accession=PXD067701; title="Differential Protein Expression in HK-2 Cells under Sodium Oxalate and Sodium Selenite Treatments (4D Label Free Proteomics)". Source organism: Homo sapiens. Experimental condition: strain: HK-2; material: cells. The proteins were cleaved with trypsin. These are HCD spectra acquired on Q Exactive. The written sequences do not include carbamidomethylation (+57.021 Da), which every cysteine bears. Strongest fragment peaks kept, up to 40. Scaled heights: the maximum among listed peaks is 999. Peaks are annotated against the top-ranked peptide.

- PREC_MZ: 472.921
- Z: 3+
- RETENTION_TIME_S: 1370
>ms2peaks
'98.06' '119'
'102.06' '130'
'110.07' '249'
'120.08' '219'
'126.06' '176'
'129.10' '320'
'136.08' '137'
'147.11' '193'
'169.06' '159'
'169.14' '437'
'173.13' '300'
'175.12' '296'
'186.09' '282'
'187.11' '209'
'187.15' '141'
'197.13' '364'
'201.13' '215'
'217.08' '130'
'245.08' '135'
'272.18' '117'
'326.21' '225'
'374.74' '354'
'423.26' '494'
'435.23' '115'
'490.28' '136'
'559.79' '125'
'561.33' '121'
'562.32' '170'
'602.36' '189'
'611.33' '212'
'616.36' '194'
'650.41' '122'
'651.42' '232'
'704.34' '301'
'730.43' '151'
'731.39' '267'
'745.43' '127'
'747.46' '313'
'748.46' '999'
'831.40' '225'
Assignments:
175.12 → y1
186.09 → b2
169.06 → b2-NH3
730.43 → y6
102.06 → imm E
559.79 → y9^2+
Proposed sequence: GQLCDLNAELKR
Estimated confidence: 90%
Formula: C58H101N19O20S; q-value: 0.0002; Stretches of unproven order: G1-Q2, C4-L6, N7-K11